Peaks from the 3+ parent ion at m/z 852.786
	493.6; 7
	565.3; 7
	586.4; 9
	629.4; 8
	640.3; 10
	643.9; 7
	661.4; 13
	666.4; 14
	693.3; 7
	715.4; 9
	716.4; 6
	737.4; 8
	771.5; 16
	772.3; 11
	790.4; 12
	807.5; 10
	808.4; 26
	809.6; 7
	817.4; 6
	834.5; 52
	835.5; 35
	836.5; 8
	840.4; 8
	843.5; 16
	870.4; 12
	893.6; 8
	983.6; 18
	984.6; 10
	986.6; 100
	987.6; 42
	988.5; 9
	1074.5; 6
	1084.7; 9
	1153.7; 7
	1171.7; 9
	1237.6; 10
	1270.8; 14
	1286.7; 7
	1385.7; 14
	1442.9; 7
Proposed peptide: AGLREEDVITSVN[+0.9840]GKPVESAGGLTR (confidence 98%)
Elemental formula: C107H182N32O40
Calculated monoisotopic mass: 2555.3191 Da
Share of listed intensity explained: 62%
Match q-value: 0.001
Protein: Protease DO family protein (MXAN_0934, Q1DDS8)
Taxon: Myxococcus xanthus
Precursor neutral mass: 2555.336 Da
Order not shown by the fragments: A1-D7, S11-V12, N13-G14, S19-R25
Identified fragments:
986.6 y_10+
834.5 b_16++
987.6 y_10+ isotope
983.6 b_9+
771.5 b_7+
1385.7 b_13+ or y_14+
1270.8 b_12+
661.4 y_7+
870.4 b_8+
790.4 y_8+
984.6 b_9+ isotope
1171.7 b_11+ or y_12+
1084.7 b_10+
586.4 y_12++ or b_11++
737.4 y_15++
893.6 y_18++
643.9 y_13++
1442.9 b_14+
1286.7 y_13+

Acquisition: Sample source (organism): Myxococcus xanthus DK 1622. Digestion: trypsin. Instrument = LTQ Orbitrap Velos; fragmentation = CID. Low-resolution MS/MS; allow 0.5 m/z on fragment masses.